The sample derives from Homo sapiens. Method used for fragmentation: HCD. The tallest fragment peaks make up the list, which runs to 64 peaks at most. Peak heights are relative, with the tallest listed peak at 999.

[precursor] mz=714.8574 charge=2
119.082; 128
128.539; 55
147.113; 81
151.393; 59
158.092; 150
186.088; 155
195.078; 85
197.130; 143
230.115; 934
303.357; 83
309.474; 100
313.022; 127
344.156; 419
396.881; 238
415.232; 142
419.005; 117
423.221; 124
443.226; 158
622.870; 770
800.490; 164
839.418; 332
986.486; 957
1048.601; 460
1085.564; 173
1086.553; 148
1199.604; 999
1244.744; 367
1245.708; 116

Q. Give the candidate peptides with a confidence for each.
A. TQNVFTDSIFEK
Certainty: very strong

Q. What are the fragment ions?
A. 1199.604: y10 | 986.486: y8 | 230.115: b2 | 344.156: b3 | 839.418: y7 | 1085.564: y9 | 443.226: b4 | 415.232: a4 | 423.221: y3 | 147.113: y1

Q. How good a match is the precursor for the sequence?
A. By calculation the m/z is 714.8539, which means an error of +4.9 ppm.

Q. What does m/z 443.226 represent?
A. m/z 443.226 is b4: the first 4 residues (TQNV), charge 1+.

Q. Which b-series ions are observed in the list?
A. b2, b3 and b4.

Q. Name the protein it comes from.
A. Toll-like receptor 6 (TLR6, Q9Y2C9), residues 361 to 372.